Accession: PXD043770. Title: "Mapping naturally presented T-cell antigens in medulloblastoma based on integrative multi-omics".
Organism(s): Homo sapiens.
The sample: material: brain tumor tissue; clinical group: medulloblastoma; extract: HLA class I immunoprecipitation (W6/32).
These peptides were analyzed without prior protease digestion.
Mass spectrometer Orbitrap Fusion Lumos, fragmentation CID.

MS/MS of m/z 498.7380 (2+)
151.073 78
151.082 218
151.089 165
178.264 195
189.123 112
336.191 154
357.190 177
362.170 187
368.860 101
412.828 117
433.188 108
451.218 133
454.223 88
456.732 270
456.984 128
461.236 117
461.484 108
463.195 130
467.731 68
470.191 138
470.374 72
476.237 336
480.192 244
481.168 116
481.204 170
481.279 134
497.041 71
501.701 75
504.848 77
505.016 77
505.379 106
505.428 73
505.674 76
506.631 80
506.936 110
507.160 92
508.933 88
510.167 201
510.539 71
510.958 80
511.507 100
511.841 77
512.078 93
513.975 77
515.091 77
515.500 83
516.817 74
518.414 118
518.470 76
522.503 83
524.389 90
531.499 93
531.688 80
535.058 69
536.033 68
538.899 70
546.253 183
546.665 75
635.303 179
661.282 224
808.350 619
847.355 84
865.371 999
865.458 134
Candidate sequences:
- YPTPSDFGL (confidence 98%)
Mods: none
Calculated monoisotopic mass: 995.4600 Da
Explained intensity: 32%
Backbone bonds with an ion: 5 of 8
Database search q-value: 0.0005
Residues whose order the peaks leave open: Y1-T3, P4-S5
Fragment assignments:
y2	189.123
y3	336.191
b3	362.170
y4	451.218
b5	546.253
y6	635.303
b6	661.282
b7	808.350
b8-H2O	847.355
b8	865.371